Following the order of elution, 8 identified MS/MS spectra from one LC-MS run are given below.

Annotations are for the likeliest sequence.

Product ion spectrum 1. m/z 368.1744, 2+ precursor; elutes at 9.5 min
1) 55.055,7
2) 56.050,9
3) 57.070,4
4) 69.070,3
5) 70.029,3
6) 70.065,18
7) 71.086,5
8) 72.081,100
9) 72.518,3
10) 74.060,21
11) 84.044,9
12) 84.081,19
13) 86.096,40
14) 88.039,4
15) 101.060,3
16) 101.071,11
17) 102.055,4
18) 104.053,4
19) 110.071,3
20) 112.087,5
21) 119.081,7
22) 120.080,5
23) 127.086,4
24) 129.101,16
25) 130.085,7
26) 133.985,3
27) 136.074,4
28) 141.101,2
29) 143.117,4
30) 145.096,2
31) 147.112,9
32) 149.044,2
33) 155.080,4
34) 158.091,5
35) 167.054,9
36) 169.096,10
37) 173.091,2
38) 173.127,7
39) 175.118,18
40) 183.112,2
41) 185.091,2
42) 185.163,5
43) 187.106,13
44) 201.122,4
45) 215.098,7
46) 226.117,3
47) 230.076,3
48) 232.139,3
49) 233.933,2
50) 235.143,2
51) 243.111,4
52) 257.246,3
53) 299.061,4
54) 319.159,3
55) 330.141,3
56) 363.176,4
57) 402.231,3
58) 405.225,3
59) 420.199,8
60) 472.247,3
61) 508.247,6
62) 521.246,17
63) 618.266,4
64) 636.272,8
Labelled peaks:
ion	m/z
y1	175.118
y2	232.139
y3	363.176
y4	420.199
y5	521.246
y6	636.272
b2	215.098
y1-NH3	158.091
y6-H2O	618.266
a2	187.106
immonium V	72.081
immonium T	74.060
immonium D	88.039
immonium M	104.053
immonium R-NH3	112.087
Rank 1: VDTGMGR
Confidence: 99%
Monoisotopic mass: 734.3381 Da
Matched intensity: 43%
Order not fixed by the main ion series: none

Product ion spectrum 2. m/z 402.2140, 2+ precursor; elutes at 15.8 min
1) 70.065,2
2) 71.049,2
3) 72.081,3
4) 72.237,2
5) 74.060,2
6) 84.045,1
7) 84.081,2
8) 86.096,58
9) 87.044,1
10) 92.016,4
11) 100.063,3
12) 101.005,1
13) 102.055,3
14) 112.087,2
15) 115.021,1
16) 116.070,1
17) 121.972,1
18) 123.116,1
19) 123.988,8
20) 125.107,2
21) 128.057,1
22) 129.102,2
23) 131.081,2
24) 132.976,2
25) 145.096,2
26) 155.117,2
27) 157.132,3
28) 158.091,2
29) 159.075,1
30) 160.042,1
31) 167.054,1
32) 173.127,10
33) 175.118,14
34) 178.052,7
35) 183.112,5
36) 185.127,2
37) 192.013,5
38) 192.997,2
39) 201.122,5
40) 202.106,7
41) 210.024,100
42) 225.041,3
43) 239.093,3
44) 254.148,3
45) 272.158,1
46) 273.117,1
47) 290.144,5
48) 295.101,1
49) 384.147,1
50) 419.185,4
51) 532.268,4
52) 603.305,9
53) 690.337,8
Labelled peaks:
ion	m/z
y1	175.118
y2	290.144
y3	419.185
y4	532.268
y5	603.305
y6	690.337
b2	201.122
b3	272.158
y1-NH3	158.091
y2-NH3	273.117
b2-H2O	183.112
b3-H2O	254.148
a2	173.127
internal-SA-CO	131.081
internal-AI-CO	157.132
internal-SA	159.075
internal-AI	185.127
immonium E-H2O	84.045
immonium L/I	86.096
immonium E	102.055
immonium R-NH3	112.087
Rank 1: LSAIEDR
Confidence: 99%
Monoisotopic mass: 802.4185 Da
Matched intensity: 45%
Order not fixed by the main ion series: none

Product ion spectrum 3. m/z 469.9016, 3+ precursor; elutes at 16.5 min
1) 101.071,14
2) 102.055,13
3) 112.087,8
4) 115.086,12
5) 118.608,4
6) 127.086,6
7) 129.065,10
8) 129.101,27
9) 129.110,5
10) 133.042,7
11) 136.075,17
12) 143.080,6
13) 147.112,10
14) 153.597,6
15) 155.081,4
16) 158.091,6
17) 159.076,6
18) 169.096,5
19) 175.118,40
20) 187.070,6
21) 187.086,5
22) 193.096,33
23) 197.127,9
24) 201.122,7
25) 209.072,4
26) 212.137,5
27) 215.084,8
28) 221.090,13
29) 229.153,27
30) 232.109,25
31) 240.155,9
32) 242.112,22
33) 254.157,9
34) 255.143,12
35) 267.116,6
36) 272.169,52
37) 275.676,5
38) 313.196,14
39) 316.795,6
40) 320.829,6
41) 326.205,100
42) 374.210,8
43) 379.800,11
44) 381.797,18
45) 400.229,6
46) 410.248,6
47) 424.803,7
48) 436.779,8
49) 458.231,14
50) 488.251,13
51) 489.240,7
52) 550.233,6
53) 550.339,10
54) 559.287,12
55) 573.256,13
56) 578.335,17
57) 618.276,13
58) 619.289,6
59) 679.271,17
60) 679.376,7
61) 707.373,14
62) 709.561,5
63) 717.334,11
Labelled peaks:
ion	m/z
y1	175.118
y2	272.169
y4	458.231
y5	573.256
b3	313.196
b4	410.248
b5²⁺	254.157
b6	578.335
b7	707.373
y1-NH3	158.091
y2-NH3	255.143
a2	129.101
a6	550.339
immonium Q	101.071
immonium E	102.055
immonium R-NH3	112.087
Rank 1: GVRPPAEQDGEPR
Confidence: 99%
Monoisotopic mass: 1406.6902 Da
Matched intensity: 33%
Order not fixed by the main ion series: G1-R3, G10-E11

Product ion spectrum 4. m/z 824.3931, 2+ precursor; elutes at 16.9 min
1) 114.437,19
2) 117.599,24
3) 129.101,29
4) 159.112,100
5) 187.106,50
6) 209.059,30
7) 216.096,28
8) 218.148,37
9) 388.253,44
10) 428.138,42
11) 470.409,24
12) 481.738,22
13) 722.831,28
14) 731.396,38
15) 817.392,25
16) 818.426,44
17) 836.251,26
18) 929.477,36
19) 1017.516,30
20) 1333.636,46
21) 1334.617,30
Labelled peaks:
ion	m/z
y2	218.148
y4	388.253
y7	731.396
y8	818.426
y10	1017.516
y14	1333.636
b2	187.106
y1-H2O	129.101
y9-NH3	929.477
y15-NH3²⁺	722.831
a2	159.112
internal-QS	216.096
Rank 1: SVQSGGDAQSSQQGLAK
Confidence: 90%
Monoisotopic mass: 1646.7860 Da
Matched intensity: 68%
Order not fixed by the main ion series: S1-V2, S4-D7, A8-Q9, S11-Q13, G14-L15, A16-K17

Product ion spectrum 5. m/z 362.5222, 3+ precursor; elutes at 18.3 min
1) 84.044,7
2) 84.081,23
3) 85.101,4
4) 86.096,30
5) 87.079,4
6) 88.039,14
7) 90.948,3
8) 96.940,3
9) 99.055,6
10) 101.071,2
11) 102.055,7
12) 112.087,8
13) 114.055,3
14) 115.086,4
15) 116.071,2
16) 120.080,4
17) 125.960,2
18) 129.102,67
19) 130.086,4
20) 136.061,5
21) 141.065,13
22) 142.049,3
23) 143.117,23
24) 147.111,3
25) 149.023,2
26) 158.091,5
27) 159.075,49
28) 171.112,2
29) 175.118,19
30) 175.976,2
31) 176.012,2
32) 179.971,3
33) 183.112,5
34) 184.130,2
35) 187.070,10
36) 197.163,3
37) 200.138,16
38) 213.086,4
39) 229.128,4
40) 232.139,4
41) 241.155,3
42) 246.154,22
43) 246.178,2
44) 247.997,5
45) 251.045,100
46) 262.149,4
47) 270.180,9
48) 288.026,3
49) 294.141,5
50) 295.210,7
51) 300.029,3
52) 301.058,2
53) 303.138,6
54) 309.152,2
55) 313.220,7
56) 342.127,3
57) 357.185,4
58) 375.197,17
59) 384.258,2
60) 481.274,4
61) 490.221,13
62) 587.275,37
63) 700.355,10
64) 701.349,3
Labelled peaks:
ion	m/z
y1	175.118
y2	246.154
y3	375.197
y4	490.221
y5	587.275
y5²⁺	294.141
y6	700.355
b2	187.070
y1-NH3	158.091
y2-NH3	229.128
y3-H2O	357.185
b5-H2O	481.274
a1	88.039
a2	159.075
internal-AKL	313.220
internal-PDE	342.127
internal-AAKL	384.258
immonium E-H2O	84.044
immonium K-NH3	84.081
immonium L/I	86.096
immonium E	102.055
immonium R-NH3	112.087
Rank 1: DAAKLPDEAR
Confidence: 99%
Monoisotopic mass: 1084.5513 Da
Matched intensity: 46%
Order not fixed by the main ion series: D1-A2, A3-K4

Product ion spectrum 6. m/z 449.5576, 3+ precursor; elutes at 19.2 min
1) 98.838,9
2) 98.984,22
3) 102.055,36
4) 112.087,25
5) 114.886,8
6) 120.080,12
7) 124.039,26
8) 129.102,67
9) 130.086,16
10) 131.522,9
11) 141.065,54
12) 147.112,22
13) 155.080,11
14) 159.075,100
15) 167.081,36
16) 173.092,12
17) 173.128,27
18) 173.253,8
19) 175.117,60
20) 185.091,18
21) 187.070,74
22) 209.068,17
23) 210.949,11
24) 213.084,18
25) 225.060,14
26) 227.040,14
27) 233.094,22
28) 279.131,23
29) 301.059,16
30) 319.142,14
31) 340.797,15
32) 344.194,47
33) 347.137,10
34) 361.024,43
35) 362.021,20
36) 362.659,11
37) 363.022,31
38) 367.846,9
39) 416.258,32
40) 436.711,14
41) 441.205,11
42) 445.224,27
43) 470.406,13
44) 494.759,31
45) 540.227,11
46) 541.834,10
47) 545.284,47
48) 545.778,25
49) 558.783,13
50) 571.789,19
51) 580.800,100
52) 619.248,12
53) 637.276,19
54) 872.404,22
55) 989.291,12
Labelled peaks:
ion	m/z
y1	175.117
y3	416.258
y5²⁺	344.194
y7²⁺	445.224
y8²⁺	494.759
y9²⁺	545.284
y10²⁺	580.800
b2	187.070
y7-NH3²⁺	436.711
y10-H2O²⁺	571.789
a2	159.075
immonium E	102.055
immonium R-NH3	112.087
Rank 1: GEATVSDRDLQR
Confidence: 99%
Monoisotopic mass: 1345.6586 Da
Matched intensity: 43%
Order not fixed by the main ion series: G1-E2, S6-D7, R8-D9, L10-Q11

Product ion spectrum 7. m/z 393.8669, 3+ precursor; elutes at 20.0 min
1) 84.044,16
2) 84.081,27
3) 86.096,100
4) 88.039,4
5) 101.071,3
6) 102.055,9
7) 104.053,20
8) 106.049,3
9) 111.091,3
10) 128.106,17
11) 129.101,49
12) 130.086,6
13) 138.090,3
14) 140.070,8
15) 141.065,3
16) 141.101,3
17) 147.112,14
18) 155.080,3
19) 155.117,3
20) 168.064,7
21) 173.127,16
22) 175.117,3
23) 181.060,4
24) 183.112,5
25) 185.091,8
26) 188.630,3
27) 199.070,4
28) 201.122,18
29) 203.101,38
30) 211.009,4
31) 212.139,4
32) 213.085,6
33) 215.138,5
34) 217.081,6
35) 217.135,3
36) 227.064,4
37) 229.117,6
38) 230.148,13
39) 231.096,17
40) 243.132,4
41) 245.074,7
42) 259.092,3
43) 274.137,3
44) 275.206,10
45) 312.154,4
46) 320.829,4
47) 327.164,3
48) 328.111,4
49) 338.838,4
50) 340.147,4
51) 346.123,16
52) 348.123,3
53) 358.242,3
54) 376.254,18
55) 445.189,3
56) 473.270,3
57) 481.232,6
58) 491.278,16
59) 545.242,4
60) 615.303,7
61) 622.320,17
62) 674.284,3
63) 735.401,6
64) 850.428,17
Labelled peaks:
ion	m/z
y1	147.112
y2	275.206
y3	376.254
y3²⁺	188.630
y4	491.278
y5	622.320
y6	735.401
y7	850.428
y8³⁺	327.164
b2	201.122
b4	445.189
y1-H2O	129.101
y1-NH3	130.086
y3-H2O	358.242
y4-H2O	473.270
y8-H2O²⁺	481.232
b2-H2O	183.112
b3-H2O	312.154
a2	173.127
internal-DT-H2O	199.070
internal-TE-CO	203.101
internal-TK-H2O	212.139
internal-TE-H2O	213.085
internal-DT	217.081
internal-ED-H2O	227.064
internal-DL	229.117
internal-TK	230.148
internal-TE	231.096
internal-ED	245.074
internal-TED-H2O	328.111
internal-TED	346.123
immonium E-H2O	84.044
immonium K-NH3	84.081
immonium L/I	86.096
immonium D	88.039
immonium E	102.055
immonium M	104.053
Rank 1: VTEDLMDTKK
Confidence: 99%
Monoisotopic mass: 1178.5853 Da
Matched intensity: 81%
Order not fixed by the main ion series: V1-T2

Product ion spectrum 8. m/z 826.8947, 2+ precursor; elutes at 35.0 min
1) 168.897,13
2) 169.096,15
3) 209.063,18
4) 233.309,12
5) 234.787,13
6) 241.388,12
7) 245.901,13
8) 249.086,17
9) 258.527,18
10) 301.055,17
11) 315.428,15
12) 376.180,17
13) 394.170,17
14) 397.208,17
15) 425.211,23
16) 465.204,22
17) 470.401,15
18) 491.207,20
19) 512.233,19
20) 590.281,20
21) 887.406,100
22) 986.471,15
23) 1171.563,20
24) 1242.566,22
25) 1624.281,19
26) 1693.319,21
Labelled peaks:
ion	m/z
y4	376.180
y5	491.207
y6	590.281
y9	887.406
y10	986.471
y13	1171.563
b5-NH3	394.170
b6-NH3	465.204
internal-PA	169.096
internal-VPAE	397.208
internal-PAAGGA	425.211
internal-PAEVD	512.233
Rank 1: AGNPAAGGAVPAEVDGGDK
Confidence: 90%
Monoisotopic mass: 1651.7802 Da
Matched intensity: 57%
Order not fixed by the main ion series: A1-A6, G7-A9, P11-E13, G16-K19

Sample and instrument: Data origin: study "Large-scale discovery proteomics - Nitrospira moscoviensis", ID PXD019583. Biological source: Nitrospira moscoviensis. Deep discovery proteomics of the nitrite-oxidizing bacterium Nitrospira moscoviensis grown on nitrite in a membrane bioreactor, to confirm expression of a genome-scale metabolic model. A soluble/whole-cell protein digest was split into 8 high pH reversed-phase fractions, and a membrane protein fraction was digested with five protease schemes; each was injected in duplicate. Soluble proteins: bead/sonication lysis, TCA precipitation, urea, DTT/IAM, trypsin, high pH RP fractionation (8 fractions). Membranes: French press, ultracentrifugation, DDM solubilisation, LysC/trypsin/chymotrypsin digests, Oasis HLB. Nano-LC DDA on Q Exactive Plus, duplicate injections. Experimental condition: run type: fraction series; strain: M-1; genome: NZ_CP011801.1; material: cells; medium: NOB mineral salts medium with nitrite; setting: membrane bioreactor, steady state; extract: soluble protein fraction, high pH reversed-phase fractionated; fraction: high pH fraction 1. The digest was prepared with trypsin.